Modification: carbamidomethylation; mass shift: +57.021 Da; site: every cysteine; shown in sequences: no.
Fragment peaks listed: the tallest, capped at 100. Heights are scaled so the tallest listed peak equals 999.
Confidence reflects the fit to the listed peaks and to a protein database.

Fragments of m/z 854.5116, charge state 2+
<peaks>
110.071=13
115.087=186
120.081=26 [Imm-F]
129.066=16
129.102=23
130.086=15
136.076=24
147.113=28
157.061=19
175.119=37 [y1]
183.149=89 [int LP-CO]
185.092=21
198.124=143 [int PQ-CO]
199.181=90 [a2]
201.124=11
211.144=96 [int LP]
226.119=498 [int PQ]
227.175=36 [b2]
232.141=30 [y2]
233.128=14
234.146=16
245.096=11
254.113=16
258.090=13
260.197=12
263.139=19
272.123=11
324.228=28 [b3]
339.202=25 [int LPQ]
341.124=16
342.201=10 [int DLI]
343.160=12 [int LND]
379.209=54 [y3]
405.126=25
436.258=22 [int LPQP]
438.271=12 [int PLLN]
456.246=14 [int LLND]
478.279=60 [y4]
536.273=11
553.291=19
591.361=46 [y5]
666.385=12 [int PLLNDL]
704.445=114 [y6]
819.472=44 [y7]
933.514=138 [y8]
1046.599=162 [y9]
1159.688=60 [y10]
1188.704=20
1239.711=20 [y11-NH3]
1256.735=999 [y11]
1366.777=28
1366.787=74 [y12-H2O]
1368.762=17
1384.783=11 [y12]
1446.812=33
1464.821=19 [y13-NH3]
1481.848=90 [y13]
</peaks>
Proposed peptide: LLPQPLLNDLIVFGR
Match probability: 0.99
Other possibilities: none found
PTMs: none; Elemental formula: C81H134N20O20; Monoisotopic mass: 1707.0083 Da; Matched intensity: 83%; Backbone bonds with an ion: 13 of 14; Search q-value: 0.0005; Neutral mass: 1707.009 Da; Residues the ladder does not order: none

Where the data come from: Species in the dataset: Spodoptera frugiperda and Trichoplusia ni. Sample details: strain: Sf21; material: cells; extract: tryptic peptides, high pH reversed-phase prefractionated; method: MaxQuant Andromeda peak list, HCD FTMS. Cleaved with trypsin. Charge deconvolution was applied to those fragments whose charge was readable.